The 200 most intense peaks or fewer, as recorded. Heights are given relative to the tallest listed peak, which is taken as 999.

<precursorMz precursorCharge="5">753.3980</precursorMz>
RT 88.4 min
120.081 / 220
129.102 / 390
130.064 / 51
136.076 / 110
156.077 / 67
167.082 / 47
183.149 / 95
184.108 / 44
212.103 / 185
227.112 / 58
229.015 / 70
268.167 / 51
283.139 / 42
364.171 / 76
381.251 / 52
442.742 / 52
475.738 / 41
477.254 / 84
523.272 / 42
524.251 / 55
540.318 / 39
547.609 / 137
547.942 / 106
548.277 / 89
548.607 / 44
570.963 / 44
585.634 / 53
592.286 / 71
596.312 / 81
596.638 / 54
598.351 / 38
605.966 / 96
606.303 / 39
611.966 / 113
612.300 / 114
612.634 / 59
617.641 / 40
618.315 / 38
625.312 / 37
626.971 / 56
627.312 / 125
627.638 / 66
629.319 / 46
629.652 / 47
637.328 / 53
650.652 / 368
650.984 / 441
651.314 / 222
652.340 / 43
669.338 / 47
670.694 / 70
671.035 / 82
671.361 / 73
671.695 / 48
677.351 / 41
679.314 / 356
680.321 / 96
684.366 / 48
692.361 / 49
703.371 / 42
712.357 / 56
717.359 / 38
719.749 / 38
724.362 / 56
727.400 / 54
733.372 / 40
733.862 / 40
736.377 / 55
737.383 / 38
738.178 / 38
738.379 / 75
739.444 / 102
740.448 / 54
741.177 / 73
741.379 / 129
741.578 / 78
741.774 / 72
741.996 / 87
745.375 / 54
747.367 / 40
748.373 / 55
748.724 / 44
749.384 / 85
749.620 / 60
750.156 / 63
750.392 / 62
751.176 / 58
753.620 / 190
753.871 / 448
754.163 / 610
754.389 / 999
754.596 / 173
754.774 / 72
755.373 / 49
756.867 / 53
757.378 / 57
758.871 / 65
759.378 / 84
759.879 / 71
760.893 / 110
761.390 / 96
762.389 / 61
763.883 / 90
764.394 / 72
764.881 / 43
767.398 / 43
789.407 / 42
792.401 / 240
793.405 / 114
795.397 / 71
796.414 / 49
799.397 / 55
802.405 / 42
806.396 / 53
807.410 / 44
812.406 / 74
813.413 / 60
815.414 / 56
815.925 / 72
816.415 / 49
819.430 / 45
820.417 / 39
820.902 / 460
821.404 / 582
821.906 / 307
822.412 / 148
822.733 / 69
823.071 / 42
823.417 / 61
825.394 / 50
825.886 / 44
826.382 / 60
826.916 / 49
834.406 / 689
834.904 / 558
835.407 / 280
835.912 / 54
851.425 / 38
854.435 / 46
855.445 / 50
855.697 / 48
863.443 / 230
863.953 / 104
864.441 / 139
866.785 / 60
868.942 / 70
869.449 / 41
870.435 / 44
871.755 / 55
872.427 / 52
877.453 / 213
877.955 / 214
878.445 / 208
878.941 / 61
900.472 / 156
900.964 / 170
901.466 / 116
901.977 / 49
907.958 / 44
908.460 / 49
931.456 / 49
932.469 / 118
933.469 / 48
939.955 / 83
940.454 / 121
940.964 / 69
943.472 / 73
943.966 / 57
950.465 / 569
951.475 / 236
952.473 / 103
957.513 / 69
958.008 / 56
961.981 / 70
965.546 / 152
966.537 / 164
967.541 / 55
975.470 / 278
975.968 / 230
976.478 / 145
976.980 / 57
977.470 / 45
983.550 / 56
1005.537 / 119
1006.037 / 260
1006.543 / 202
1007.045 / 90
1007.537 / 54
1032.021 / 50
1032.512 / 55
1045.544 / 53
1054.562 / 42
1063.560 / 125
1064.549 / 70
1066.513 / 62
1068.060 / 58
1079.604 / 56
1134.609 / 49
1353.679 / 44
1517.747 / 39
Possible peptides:
1. KKSC[Carbamidomethyl]HTGLGRSAGWNIPIGLLYC[Carbamidomethyl]DLPEPRKPLE - 90%
Modified residues: carbamidomethylation on C4 and carbamidomethylation on C23; Chemical formula: C167H268N48O47S2; Theoretical neutral mass: 3761.9498 Da; Share of listed intensity explained: 24%; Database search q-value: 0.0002; From protein: Serotransferrin (TF, P02787); Protein's organism: Homo sapiens; Order taken from the database: S3-G7, L8-W14, G19-L20, C23-L25, P26-E27, P28-E33
Peaks accounted for:
| m/z | ion |
|---|---|
| 129.102 | b2 2+ |
| 136.076 | Y immonium |
| 268.167 | internal PIG |
| 381.251 | internal IPIG |
| 547.609 | b15 3+ |
| 547.942 | b15 3+ M+1 |
| 548.277 | b15 3+ M+2 |
| 548.607 | b15 3+ M+3 |
| 617.641 | b17 3+ |
| 670.694 | y17 3+ |
| 671.035 | y17 3+ M+1 |
| 677.351 | y11 2+ |
| 724.362 | b6-H2O |
| 739.444 | y6 |
| 740.448 | y6 M+1 |
| 755.373 | b14-NH3 2+ |
| 758.871 | y12 2+ |
| 759.378 | y12 2+ M+1 |
| 759.879 | y12 2+ M+2 |
| 763.883 | b14 2+ |
| 799.397 | b7 |
| 806.396 | y13-H2O 2+ |
| 812.406 | b15-NH3 2+ |
| 815.414 | y13 2+ |
| 820.902 | b15 2+ |
| 821.404 | b15 2+ M+1 |
| 821.906 | b15 2+ M+2 |
| 822.412 | b15 2+ M+3 |
| 863.443 | y14-NH3 2+ |
| 868.942 | b16-NH3 2+ |
| 869.449 | b16-NH3 2+ M+1 |
| 877.453 | b16 2+ |
| 877.955 | b16 2+ M+1 |
| 900.472 | y15 2+ |
| 965.546 | y8 |
| 1005.537 | y17 2+ |
| 1006.037 | y17 2+ M+1 |
| 1006.543 | y17 2+ M+2 |
| 1007.045 | y17 2+ M+3 |
| 1353.679 | y11 |
Apparently also in the isolation window: KVADALTNAVAHVDDM[Oxidation]PNALSALSDLHAH (4+), giving y1 156.077, y2 227.112, y3 364.171, y4 477.254, y5 592.286, b6 598.351, y6 679.314, y7 792.401, y9 950.465, b10 983.550

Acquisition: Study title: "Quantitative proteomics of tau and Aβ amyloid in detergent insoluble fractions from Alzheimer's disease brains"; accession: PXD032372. Source species: Homo sapiens. Digestion was done with Lys-N. Spectra were recorded on Orbitrap Eclipse using HCD fragmentation.